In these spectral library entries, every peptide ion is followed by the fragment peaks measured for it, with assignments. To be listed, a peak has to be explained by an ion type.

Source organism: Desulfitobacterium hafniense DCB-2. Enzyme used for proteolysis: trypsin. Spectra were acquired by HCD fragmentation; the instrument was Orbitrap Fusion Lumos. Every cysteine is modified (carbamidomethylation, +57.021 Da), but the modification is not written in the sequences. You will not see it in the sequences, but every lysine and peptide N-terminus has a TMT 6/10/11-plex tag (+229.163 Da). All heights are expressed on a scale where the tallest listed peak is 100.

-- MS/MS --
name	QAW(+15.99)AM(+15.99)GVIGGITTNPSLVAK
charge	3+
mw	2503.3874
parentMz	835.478
#1 167.08	10 int PS-18
#2 185.09	17 int PS
#3 230.17	49 whole tag
#4 280.17	17 int PSL-18
#5 298.18	24 int PSL
#6 358.23	30 b1
#7 376.28	47 y1
#8 429.27	34 b2
#9 447.32	95 y2
#10 546.39	45 y3
#11 631.35	20 b3
#12 659.47	36 y4
#13 674.39	12 a4
#14 702.38	50 b4
#15 746.50	13 y5
#16 842.44	30 b6-64
#17 843.56	100 y6
#18 849.42	20 b5
#19 906.44	49 b6
#20 941.51	11 b7-64
#21 977.52	11 a7
#22 1005.51	41 b7
#23 1058.65	12 y8
#24 1118.60	12 b8
#25 1232.64	32 b10
Probability correct: 0.90

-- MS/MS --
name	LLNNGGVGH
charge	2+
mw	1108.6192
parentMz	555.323
#1 110.07	51 Imm-H
#2 156.08	100 y1
#3 172.07	1 int NG
#4 195.09	22 y2-18
#5 213.10	74 y2
#6 228.14	1 int LN
#7 229.10	2 int NN
#8 230.17	27 whole tag
#9 312.17	5 y3
#10 315.26	14 a1
#11 343.26	30 b1
#12 369.19	3 y4
#13 426.21	3 y5
#14 428.35	3 a2
#15 456.34	21 b2
#16 540.26	2 y6
#17 542.39	3 a3
#18 546.32	3 prec-18(2+)
#19 546.81	2 prec-17(2+)
#20 570.39	24 b3
#21 656.44	6 a4
#22 684.43	14 b4
#23 713.46	3 a5
#24 724.43	1 b5-17
#25 741.45	21 b5
#26 767.39	1 y8
#27 770.48	16 a6
#28 781.45	12 b6-17
#29 798.47	81 b6
#30 869.55	32 a7
#31 880.52	3 b7-17
#32 897.54	20 b7
#33 926.57	2 a8
#34 937.54	4 b8-17
#35 954.57	24 b8
Probability correct: 0.99

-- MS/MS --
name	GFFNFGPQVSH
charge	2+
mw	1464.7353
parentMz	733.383
#1 110.07	37 Imm-H
#2 120.08	15 Imm-F
#3 156.08	73 y1
#4 225.10	17 y2-18
#5 230.17	16 whole tag
#6 243.11	21 y2
#7 434.27	31 b2
#8 581.34	25 b3
#9 695.38	59 b4
#10 814.45	41 a5
#11 842.45	33 b5
#12 899.47	100 b6
Probability correct: 0.99

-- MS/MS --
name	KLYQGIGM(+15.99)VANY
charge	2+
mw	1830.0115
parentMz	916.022
#1 136.08	10 Imm-Y
#2 230.17	30 whole tag
#3 279.10	15 y2-17
#4 296.13	11 y2
#5 304.13	10 int GM(+15.99)V
#6 318.15	5 int IGM(+15.99)
#7 350.14	4 y3-17
#8 559.44	15 a1
#9 581.38	30 b6(2+)
#10 587.43	39 b1
#11 601.38	9 b7-17(2+)
#12 609.89	100 b7(2+)
#13 683.41	18 b8(2+)
#14 700.52	18 b2
#15 835.59	14 a3
#16 863.58	15 b3
#17 991.64	24 b4
#18 1048.66	42 b5
#19 1133.75	18 a6
#20 1161.75	11 b6
#21 1218.77	24 b7
#22 1219.77	30 b7 13C
#23 1301.80	7 b8-64
Probability correct: 0.99